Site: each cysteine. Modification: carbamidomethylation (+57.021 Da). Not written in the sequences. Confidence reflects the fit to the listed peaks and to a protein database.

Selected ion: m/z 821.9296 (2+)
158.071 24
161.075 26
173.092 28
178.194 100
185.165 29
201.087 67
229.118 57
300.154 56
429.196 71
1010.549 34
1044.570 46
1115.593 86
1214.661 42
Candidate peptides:
1) AEVEVADELLENLAK, probability 0.90
Precursor error: -0.9 ppm | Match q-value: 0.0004 | Protein: Golgi to ER traffic protein 4 homolog (GET4, Q7L5D6) | Organism: Homo sapiens
Peak identities:
1044.570,y9
1115.593,y10
1214.661,y11
201.087,b2
300.154,b3
429.196,b4
173.092,a2
229.118,int(EV)

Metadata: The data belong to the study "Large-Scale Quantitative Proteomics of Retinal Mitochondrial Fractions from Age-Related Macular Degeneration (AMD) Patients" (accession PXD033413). Sample species: Homo sapiens. The sample: material: retinal pigment epithelium, organelle-enriched fraction; clinical group: early AMD (Minnesota Grading System stage 2). Proteins were subjected to digestion with trypsin. The mass spectrometer was Orbitrap Fusion Lumos.